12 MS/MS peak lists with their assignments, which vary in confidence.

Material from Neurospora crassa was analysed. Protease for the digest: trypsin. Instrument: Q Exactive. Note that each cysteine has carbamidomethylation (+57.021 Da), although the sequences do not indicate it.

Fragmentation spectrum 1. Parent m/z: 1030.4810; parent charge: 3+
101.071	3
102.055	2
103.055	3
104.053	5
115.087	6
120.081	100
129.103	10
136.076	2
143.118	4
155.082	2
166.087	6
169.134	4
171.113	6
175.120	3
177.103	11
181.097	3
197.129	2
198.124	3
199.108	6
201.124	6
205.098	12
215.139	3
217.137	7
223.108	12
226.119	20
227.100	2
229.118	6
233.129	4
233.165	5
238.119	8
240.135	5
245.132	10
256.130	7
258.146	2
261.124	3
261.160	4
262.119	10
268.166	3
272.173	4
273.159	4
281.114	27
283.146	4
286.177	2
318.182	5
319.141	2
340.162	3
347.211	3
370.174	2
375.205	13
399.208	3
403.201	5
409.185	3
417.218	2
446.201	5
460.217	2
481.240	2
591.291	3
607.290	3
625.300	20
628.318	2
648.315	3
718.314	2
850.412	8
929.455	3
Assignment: LMITAGPGQAS(ph)PAPYGQTNGFVPQPTGFGF via the M+1 peak [40%]; alternatively LMITAGPGQASPAPYGQT(ph)NGFVPQPTGFGF via the M+1 peak [10%]
The site of the modification is ambiguous.
Observed mass: 3088.421 Da (M+1 peak)
Fragment ions for the leading candidate:
- 166.087: y1+
- 223.108: y2+
- 370.174: y3+
- 625.300: y6+
- 850.412: y8+
- 245.132: b2+
- 205.098: y2-H2O+
- 409.185: y4-H2O+
- 607.290: y6-H2O+
- 217.137: a2+
- 226.119: int. AGP
- 238.119: int. PTG-H2O
- 256.130: int. PTG
- 262.119: int. GFG
- 268.166: int. ITA-H2O
- 286.177: int. ITA
- 319.141: int. NGF
- 340.162: int. GPGQ
- 403.201: int. PTGF
- 417.218: int. MITA
- 446.201: int. PYGQ
- 460.217: int. PTGFG
- 481.240: int. PQPTG
- 101.071: immonium Q
- 104.053: immonium M
- 120.081: immonium F
- 136.076: immonium Y

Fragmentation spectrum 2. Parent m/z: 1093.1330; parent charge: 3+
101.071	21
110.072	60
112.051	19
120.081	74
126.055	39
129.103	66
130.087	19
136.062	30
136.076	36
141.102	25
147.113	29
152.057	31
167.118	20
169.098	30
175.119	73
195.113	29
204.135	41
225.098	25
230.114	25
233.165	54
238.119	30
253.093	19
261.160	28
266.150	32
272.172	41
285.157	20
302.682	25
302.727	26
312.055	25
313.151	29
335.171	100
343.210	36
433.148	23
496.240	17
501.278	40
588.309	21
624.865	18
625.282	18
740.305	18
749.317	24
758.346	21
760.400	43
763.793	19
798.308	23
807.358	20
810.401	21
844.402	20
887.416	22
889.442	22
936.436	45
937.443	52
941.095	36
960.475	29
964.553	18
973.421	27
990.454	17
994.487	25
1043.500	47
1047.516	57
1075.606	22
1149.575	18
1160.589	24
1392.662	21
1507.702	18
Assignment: IFPPAS(ph)PVTENDADHDS(ph)YLSAETASGTPAR via the M+1 peak [75%]; alternatively IFPPASPVT(ph)ENDADHDS(ph)YLSAETASGTPAR via the M+1 peak [10%]
The site of the modification is ambiguous.
Source protein: HCP-like protein (NCU03054, Q7SCK7)
Observed mass: 3276.377 Da (M+1 peak)
Fragment ions for the leading candidate:
- 175.119: y1+
- 343.210: y3+
- 501.278: y5+
- 588.309: y6+
- 760.400: y8+
- 889.442: y9+
- 960.475: y10+
- 1047.516: y11+
- 1160.589: y12+
- 261.160: b2+
- 1392.662: y14-H3PO4+
- 1507.702: y15-H3PO4+
- 973.421: y19-H3PO4++
- 233.165: a2+
- 266.150: int. PPA
- 433.148: int. PPAS(ph)
- 110.072: immonium H
- 120.081: immonium F
- 136.076: immonium Y

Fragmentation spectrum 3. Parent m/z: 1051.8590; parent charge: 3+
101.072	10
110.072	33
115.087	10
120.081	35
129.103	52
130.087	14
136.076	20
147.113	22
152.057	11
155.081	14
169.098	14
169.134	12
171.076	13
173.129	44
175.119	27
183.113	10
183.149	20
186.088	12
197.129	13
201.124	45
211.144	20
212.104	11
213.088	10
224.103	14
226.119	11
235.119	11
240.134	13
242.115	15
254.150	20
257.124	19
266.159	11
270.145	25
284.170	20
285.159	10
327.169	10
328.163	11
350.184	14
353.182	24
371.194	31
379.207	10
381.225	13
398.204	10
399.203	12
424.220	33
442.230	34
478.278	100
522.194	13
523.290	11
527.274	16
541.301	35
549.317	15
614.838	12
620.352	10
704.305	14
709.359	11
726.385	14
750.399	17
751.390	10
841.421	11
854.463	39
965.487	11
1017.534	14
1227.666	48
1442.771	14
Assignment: SLS(ph)TAVNAAANAASSLTVSQPIYPHAAPPHK via the M+2 peak [75%]; alternatively SLST(ph)AVNAAANAASSLTVSQPIYPHAAPPHK via the M+2 peak [10%]; alternatively S(ph)LSTAVNAAANAASSLTVSQPIYPHAAPPHK via the M+2 peak [5%]
The site of the modification is ambiguous.
Source protein: Kelch domain-containing protein-containing protein (pod-4, Q7SG00)
Observed mass: 3152.555 Da (M+2 peak)
Fragment ions for the leading candidate:
- 147.113: y1+
- 284.170: y2+
- 381.225: y3+
- 478.278: y4+
- 549.317: y5+
- 620.352: y6+
- 379.207: y7++
- 854.463: y8+
- 1017.534: y9+
- 1227.666: y11+
- 1442.771: y13+
- 201.124: b2+
- 129.103: y1-H2O+
- 130.087: y1-NH3+
- 266.159: y2-H2O+
- 183.113: b2-H2O+
- 270.145: b3-H3PO4+
- 371.194: b4-H3PO4+
- 442.230: b5-H3PO4+
- 522.194: b5-H2O+
- 541.301: b6-H3PO4+
- 726.385: b8-H3PO4+
- 173.129: a2+
- 169.098: int. AP
- 183.149: int. PI-CO
- 186.088: int. NA
- 211.144: int. PI
- 226.119: int. QP
- 235.119: int. PH
- 240.134: int. AAP
- 257.124: int. NAA
- 328.163: int. NAAA
- 101.072: immonium Q
- 110.072: immonium H
- 136.076: immonium Y

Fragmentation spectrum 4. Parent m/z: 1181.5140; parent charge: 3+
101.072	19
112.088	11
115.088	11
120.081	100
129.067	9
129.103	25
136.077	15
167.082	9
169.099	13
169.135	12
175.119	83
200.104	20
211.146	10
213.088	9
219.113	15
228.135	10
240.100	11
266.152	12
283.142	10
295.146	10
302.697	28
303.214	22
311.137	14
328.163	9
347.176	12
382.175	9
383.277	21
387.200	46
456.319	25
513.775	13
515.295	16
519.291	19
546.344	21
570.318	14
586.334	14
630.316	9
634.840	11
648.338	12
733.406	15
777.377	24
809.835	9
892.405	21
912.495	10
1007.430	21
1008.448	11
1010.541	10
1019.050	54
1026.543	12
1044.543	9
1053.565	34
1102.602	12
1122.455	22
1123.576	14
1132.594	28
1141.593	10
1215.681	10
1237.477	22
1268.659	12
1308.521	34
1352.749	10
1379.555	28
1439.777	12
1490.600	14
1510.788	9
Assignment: LIRYPS(ph)AENLESSFFAQQAADDDDEESEKR via the M+2 peak [95%]
Modified residues: phosphorylation on S6
Source protein: Mannose-1-phosphate guanyltransferase (NCU05937, Q7S2E1)
Observed mass: 3541.520 Da (M+2 peak)
Fragment ions:
- 175.119: y1+
- 303.214: y2+
- 519.291: y4+
- 648.338: y5+
- 777.377: y6+
- 892.405: y7+
- 1007.430: y8+
- 1122.455: y9+
- 1237.477: y10+
- 1308.521: y11+
- 1379.555: y12+
- 383.277: b3+
- 546.344: b4+
- 630.316: y5-H2O+
- 1490.600: y13-NH3+
- 809.835: y14-NH3++
- 912.495: b8-H3PO4+
- 1026.543: b9-H3PO4+
- 513.775: b9-H3PO4++
- 570.318: b10-H3PO4++
- 1268.659: b11-H3PO4+
- 634.840: b11-H3PO4++
- 200.104: int. AQ
- 219.113: int. FA
- 228.135: int. NL
- 295.146: int. FF
- 328.163: int. AQQ
- 382.175: int. SFF
- 101.072: immonium Q
- 112.088: immonium R-NH3
- 120.081: immonium F
- 136.077: immonium Y

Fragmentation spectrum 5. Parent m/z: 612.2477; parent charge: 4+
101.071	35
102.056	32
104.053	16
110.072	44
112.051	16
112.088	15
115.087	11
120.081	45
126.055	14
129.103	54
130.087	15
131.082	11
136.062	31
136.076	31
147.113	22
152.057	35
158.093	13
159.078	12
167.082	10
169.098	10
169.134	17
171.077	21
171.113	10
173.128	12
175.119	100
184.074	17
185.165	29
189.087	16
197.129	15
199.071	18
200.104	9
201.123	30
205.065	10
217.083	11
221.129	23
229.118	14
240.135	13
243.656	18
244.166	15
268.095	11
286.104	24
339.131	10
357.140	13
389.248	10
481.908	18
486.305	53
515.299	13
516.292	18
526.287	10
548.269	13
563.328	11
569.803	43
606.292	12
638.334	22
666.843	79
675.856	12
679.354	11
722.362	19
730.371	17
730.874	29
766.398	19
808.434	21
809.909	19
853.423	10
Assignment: VTGMDS(ph)EDDNEDDLDDLPTLR via the M+1 peak [55%]
Observed mass: 2444.962 Da (M+1 peak)
Fragment ions:
- 175.119: y1+
- 389.248: y3+
- 486.305: y4+
- 243.656: y4++
- 201.123: b2+
- 158.093: y1-NH3+
- 240.135: b3-H2O+
- 173.128: a2+
- 102.056: immonium E
- 104.053: immonium M
- 112.088: immonium R-NH3

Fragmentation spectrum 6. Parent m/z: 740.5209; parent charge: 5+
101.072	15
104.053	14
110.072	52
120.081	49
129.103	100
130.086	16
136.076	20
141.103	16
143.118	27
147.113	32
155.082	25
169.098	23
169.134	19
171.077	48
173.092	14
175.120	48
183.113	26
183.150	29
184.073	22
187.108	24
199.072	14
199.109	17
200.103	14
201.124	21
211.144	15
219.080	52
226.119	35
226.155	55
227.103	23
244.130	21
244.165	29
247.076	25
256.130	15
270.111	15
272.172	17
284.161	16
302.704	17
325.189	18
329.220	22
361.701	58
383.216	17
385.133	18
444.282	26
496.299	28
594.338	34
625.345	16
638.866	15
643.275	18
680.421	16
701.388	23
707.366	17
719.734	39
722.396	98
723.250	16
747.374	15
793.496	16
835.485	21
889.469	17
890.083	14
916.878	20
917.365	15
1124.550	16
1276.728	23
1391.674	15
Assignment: DMDSATAAGLPGTSSGEQSGGGHHPGSMS(ph)DIPEIAHR via the M+1 peak [20%]; alternatively DMDSATAAGLPGTSSGEQSGGGHHPGS(ph)MSDIPEIAHR via the M+1 peak [15%]; alternatively DMDS(ph)ATAAGLPGTSSGEQSGGGHHPGSMSDIPEIAHR via the M+1 peak [5%]; alternatively DMDSAT(ph)AAGLPGTSSGEQSGGGHHPGSMSDIPEIAHR via the M+1 peak [5%]
The site of the modification is ambiguous.
Observed mass: 3697.568 Da (M+1 peak)
Fragment ions for the leading candidate:
- 175.120: y1+
- 383.216: y3+
- 496.299: y4+
- 625.345: y5+
- 722.396: y6+
- 361.701: y6++
- 835.485: y7+
- 247.076: b2+
- 1391.674: y13-H3PO4+
- 219.080: a2+
- 200.103: int. AAG
- 226.119: int. ATA-H2O
- 244.130: int. ATA
- 256.130: int. PGT
- 325.189: int. GLPG
- 101.072: immonium Q
- 104.053: immonium M
- 110.072: immonium H

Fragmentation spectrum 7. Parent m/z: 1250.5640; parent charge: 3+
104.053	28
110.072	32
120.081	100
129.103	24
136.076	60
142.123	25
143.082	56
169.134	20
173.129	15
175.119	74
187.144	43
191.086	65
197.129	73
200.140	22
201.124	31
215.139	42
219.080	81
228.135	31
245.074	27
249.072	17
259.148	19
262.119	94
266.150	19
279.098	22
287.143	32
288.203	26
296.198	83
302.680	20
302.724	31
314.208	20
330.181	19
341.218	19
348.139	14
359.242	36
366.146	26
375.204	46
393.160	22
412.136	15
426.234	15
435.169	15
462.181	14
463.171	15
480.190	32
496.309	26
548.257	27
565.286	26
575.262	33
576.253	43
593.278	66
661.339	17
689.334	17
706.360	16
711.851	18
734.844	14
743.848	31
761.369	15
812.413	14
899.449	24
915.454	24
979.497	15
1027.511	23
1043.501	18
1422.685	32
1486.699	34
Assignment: SMFNLLCVS(ph)ETAQSPVTGASTPM(ox)SQGASANMHALR via the M+2 peak [65%]; alternatively SMFNLLCVSETAQS(ph)PVTGASTPMSQGASANM(ox)HALR via the M+2 peak [10%]
The site of the modification is ambiguous.
Observed mass: 3748.670 Da (M+2 peak)
Fragment ions for the leading candidate:
- 175.119: y1+
- 288.203: y2+
- 359.242: y3+
- 812.413: y7+
- 899.449: y8+
- 1027.511: y10+
- 1486.699: y14+
- 743.848: y14++
- 219.080: b2+
- 366.146: b3+
- 480.190: b4+
- 593.278: b5+
- 706.360: b6+
- 1422.685: y14-CH4SO+
- 711.851: y14-CH4SO++
- 734.844: y14-H2O++
- 348.139: b3-H2O+
- 462.181: b4-H2O+
- 463.171: b4-NH3+
- 575.262: b5-H2O+
- 576.253: b5-NH3+
- 689.334: b6-NH3+
- 191.086: a2+
- 169.134: int. PV-CO
- 173.129: int. VT-CO
- 197.129: int. PV
- 200.140: int. NL-CO
- 201.124: int. VT
- 228.135: int. NL
- 262.119: int. FN
- 341.218: int. NLL
- 375.204: int. FNL
- 393.160: int. MFN
- 426.234: int. PVTGA
- 104.053: immonium M
- 110.072: immonium H
- 120.081: immonium F

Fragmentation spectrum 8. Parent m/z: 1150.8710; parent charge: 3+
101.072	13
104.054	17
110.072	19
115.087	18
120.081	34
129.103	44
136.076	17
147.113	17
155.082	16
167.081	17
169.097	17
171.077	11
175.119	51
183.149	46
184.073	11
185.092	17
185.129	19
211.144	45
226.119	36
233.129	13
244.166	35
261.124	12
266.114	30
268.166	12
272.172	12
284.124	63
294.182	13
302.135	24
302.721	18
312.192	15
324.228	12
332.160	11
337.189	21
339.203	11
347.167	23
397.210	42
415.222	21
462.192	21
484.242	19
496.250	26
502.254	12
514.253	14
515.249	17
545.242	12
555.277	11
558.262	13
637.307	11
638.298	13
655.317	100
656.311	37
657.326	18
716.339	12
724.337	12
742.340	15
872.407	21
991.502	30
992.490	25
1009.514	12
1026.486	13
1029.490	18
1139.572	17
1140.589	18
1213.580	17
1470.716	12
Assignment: IAMANSFHPGIPYAPLTSDTTSSPGLS(ph)PPNGDR via the M+2 peak [50%]; alternatively IAMANSFHPGIPYAPLTSDTTSS(ph)PGLSPPNGDR via the M+2 peak [25%]; alternatively IAMANSFHPGIPYAPLTSDTTS(ph)SPGLSPPNGDR via the M+2 peak [10%]
The site of the modification is ambiguous.
Source protein: polynucleotide adenylyltransferase (NCU00538, Q7SDK6)
Observed mass: 3449.591 Da (M+2 peak)
Fragment ions for the leading candidate:
- 175.119: y1+
- 347.167: y3+
- 558.262: y5+
- 655.317: y6+
- 545.242: y10++
- 185.129: b2+
- 872.407: b8+
- 1026.486: b10+
- 1139.572: b11+
- 1470.716: b14+
- 992.490: b19++
- 637.307: y6-H2O+
- 638.298: y6-NH3+
- 724.337: y7-H3PO4+
- 991.502: y10-H3PO4+
- 496.250: y10-H3PO4++
- 268.166: int. PGI
- 294.182: int. PLT-H2O
- 312.192: int. PLT
- 332.160: int. PYA
- 514.253: int. PLTSD
- 104.054: immonium M
- 110.072: immonium H
- 120.081: immonium F
- 136.076: immonium Y

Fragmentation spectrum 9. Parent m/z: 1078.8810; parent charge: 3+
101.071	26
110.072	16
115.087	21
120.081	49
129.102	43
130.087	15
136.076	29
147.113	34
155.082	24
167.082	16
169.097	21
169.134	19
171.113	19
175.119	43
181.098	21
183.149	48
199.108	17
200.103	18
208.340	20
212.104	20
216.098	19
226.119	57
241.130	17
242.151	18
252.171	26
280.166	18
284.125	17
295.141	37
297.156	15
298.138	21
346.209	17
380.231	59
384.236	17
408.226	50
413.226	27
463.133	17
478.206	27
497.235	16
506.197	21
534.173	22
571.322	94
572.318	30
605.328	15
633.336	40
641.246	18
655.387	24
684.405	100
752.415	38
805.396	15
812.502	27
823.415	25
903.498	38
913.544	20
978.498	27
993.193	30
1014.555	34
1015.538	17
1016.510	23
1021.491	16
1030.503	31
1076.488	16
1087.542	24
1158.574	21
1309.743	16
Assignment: TRPNTLS(ph)PEPGPTPPTSNPAEVTKPPTLTR via the M+1 peak [70%]; alternatively TRPNT(ph)LSPEPGPTPPTSNPAEVTKPPTLTR via the M+1 peak [15%]
The site of the modification is ambiguous.
Source protein: Uncharacterized protein (NCU05945, Q7S2D3)
Observed mass: 3233.621 Da (M+1 peak)
Fragment ions for the leading candidate:
- 175.119: y1+
- 684.405: y6+
- 812.502: y7+
- 913.544: y8+
- 571.322: y10++
- 1309.743: y12+
- 655.387: y12++
- 903.498: y17++
- 1076.488: b9+
- 241.130: b2-NH3+
- 752.415: b7-H3PO4+
- 978.498: b9-H3PO4+
- 284.125: int. EPG
- 298.138: int. PAE
- 497.235: int. PPTSN

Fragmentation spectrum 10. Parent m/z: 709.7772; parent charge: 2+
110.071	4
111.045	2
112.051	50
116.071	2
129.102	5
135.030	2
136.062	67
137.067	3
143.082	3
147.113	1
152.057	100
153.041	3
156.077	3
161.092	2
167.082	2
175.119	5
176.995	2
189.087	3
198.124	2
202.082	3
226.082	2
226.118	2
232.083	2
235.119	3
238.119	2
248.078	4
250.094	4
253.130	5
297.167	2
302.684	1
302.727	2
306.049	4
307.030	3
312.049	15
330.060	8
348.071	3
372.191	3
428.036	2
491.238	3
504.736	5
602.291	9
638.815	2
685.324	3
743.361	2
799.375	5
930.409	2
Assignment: TSNSMNT(ph)PNSER via the M+1 peak [90%]
Modified residues: phosphorylation on T7
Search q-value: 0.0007
Source protein: Pal1-domain-containing protein (NCU00687, Q7SHW7)
Observed mass: 1417.540 Da (M+1 peak)
Fragment ions:
- 175.119: y1+
- 602.291: y5+
- 189.087: b2+
- 685.324: y6-H3PO4+
- 799.375: y7-H3PO4+
- 930.409: y8-H3PO4+
- 161.092: a2+

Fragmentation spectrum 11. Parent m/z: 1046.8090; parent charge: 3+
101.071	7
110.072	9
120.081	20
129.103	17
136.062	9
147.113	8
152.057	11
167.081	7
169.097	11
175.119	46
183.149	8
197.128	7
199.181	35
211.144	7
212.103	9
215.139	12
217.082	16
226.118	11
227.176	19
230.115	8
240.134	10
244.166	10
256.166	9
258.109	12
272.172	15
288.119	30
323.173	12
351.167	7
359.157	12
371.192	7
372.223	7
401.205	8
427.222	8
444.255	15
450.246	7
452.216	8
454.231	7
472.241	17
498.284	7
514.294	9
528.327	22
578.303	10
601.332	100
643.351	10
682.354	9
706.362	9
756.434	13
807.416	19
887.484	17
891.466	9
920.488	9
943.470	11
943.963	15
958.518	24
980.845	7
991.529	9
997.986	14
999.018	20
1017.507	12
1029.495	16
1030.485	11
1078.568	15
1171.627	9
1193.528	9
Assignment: LLTDAAPS(ph)DDEDEGDLTQNVAMIDRPQK via the M+1 peak [50%]; alternatively LLTDAAPSDDEDEGDLT(ph)QNVAMIDRPQK via the M+1 peak [35%]
The site of the modification is ambiguous.
Source protein: Niemann-Pick C1 protein (NCU04090, Q7RWL9)
Observed mass: 3137.405 Da (M+1 peak)
Fragment ions for the leading candidate:
- 147.113: y1+
- 372.223: y3+
- 528.327: y4+
- 643.351: y5+
- 756.434: y6+
- 887.484: y7+
- 958.518: y8+
- 1171.627: y10+
- 227.176: b2+
- 514.294: b5+
- 129.103: y1-H2O+
- 199.181: a2+
- 101.071: immonium Q

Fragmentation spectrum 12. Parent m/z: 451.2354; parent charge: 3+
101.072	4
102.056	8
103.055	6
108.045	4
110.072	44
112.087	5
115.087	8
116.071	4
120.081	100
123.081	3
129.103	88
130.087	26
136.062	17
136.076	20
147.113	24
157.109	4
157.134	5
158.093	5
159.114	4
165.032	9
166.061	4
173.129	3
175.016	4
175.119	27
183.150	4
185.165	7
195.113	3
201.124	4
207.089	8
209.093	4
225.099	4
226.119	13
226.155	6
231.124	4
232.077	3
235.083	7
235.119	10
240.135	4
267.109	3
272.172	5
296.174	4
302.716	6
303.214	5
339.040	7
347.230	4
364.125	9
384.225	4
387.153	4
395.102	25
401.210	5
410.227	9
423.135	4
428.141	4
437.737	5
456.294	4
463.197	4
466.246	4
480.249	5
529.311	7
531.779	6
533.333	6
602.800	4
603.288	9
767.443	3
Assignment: RRNPYNTTSNK via the M+1 peak [50%]
Observed mass: 1350.684 Da (M+1 peak)
Fragment ions:
- 147.113: y1+
- 157.109: b2++
- 401.210: b6++
- 602.800: b10++
- 129.103: y1-H2O+
- 130.087: y1-NH3+
- 410.227: b3-NH3+
- 112.087: immonium R-NH3
- 136.076: immonium Y